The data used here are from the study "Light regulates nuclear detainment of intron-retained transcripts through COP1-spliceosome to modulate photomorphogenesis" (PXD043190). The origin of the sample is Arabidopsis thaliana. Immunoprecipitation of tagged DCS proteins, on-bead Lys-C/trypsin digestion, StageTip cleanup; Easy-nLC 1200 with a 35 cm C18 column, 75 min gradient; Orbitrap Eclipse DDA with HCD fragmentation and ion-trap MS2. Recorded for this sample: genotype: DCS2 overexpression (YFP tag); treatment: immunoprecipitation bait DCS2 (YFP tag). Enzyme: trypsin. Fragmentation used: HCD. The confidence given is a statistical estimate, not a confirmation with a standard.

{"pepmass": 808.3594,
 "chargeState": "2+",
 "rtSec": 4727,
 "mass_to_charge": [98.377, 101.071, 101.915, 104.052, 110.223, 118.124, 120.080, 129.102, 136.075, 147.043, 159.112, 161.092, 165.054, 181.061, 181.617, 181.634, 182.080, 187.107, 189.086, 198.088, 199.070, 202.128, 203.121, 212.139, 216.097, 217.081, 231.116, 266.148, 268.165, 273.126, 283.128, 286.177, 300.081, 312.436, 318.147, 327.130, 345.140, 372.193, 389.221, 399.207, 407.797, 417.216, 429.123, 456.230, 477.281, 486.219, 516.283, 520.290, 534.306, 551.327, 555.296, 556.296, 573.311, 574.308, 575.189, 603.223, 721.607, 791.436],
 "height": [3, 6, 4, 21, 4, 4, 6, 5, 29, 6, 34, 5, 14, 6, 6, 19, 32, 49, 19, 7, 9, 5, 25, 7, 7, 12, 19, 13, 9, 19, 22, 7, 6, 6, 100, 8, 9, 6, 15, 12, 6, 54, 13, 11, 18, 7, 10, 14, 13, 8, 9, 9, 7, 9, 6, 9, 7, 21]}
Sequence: SVMVVGVDDSEQSTY (prob. 99%)
Modified residues: none
Molecular formula: C67H106N16O28S
Mass error: -2.5 ppm
Explained intensity: 63%
Bond coverage: 7 of 14
Precursor neutral mass: 1614.704 Da
Peptide ends: one end was not made by the enzyme
Residues the ladder does not order: S1-V2, V7-S13
Peak labels: Q immonium (101.071) | M immonium (104.052) | Y immonium (136.075) | a2+ (159.112) | internal ST-CO (161.092) | y1+ (182.080) | b2+ (187.107) | internal ST (189.086) | internal QS-H2O (198.088) | internal SE-H2O (199.070) | internal VM-CO (203.121) | internal QS (216.097) | internal SE (217.081) | internal VM (231.116) | y2+ (283.128) | b3+ (318.147) | internal SEQ-H2O (327.130) | internal SEQ (345.140) | a4+ (389.221) | b4-H2O+ (399.207) | b4+ (417.216) | b5+ (516.283) | b6-H2O+ (555.296) | b6+ (573.311)